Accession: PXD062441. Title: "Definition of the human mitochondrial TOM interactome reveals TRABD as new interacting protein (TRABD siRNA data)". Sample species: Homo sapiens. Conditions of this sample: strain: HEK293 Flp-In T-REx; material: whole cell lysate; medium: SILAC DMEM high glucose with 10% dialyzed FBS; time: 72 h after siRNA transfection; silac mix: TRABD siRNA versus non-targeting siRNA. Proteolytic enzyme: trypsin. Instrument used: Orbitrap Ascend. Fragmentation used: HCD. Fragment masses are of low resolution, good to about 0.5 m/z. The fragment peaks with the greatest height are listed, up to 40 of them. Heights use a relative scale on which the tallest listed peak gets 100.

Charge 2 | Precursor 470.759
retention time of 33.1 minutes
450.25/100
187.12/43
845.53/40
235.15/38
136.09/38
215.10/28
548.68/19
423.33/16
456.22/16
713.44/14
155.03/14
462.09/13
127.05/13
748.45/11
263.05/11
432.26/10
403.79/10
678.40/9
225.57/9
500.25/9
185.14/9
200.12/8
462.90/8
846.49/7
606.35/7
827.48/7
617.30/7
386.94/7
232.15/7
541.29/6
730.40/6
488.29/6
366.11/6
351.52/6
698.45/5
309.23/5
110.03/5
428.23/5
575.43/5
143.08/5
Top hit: no peptide assigned